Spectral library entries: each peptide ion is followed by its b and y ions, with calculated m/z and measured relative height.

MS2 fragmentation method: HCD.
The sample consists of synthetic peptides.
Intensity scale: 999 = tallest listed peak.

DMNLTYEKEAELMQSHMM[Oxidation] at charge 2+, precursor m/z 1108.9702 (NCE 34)
166.053[100] [y1]
247.075[380] [b2]
297.094[260] [y2]
361.118[999] [b3]
434.153[420] [y3]
474.202[310] [b4]
521.185[230] [y4]
575.249[140] [b5]
649.243[130] [y5]
780.284[190] [y6]
821.849[100] [y13^2]
867.355[80] [b7]
893.368[110] [y7]
960.927[100] [b16^2]
1022.410[110] [y8]
1093.448[150] [y9]
1124.493[110] [b9]
1222.490[100] [y10]
1350.585[80] [y11]

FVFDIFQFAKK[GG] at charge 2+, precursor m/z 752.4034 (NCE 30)
247.144[819] [b2]
261.156[350] [y1]
389.251[430] [y2]
460.288[300] [y3]
509.239[380] [b4]
607.356[549] [y4]
735.415[190] [y5]
882.483[999] [y6]
995.567[330] [y7]
1110.594[370] [y8]
1257.663[380] [y9]

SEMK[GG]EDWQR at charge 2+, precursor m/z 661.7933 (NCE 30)
175.119[200] [y1]
217.082[460] [b2]
303.178[130] [y2]
348.122[50] [b3]
488.236[220] [y6^2]
489.257[370] [y3]
553.756[649] [y7^2]
590.260[90] [b4]
604.284[400] [y4]
719.303[30] [b5]
733.326[999] [y5]
834.330[40] [b6]
975.464[519] [y6]
1020.409[20] [b7]
1106.505[380] [y7]
1148.468[30] [b8]

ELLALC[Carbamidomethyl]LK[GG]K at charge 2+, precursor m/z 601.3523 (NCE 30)
147.113[330] [y1]
243.134[999] [b2]
356.218[310] [b3]
388.228[70] [y5^2]
389.251[360] [y2]
423.747[30] [y6^2]
427.255[210] [b4]
480.289[60] [y7^2]
502.335[300] [y3]
662.365[699] [y4]
775.449[619] [y5]
846.487[649] [y6]
959.571[190] [y7]

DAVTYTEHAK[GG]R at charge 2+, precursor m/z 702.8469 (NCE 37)
175.119[200] [y1]
187.071[639] [b2]
286.140[270] [b3]
377.701[40] [y5^2]
387.187[150] [b4]
417.257[120] [y2]
428.225[140] [y6^2]
488.294[330] [y3]
509.757[130] [y7^2]
560.281[160] [y8^2]
609.815[40] [y9^2]
625.353[639] [y4]
754.395[450] [y5]
855.443[909] [y6]
917.400[20] [b8]
1018.506[779] [y7]
1119.554[999] [y8]
1218.623[80] [y9]

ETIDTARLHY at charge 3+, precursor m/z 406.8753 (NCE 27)
182.081[90] [y1]
319.140[40] [y2]
330.185[60] [y5^2]
380.709[270] [y6^2]
438.222[999] [y7^2]
494.764[360] [y8^2]
545.288[40] [y9^2]
588.325[20] [y4]
659.362[70] [y5]
760.410[70] [y6]
875.437[120] [y7]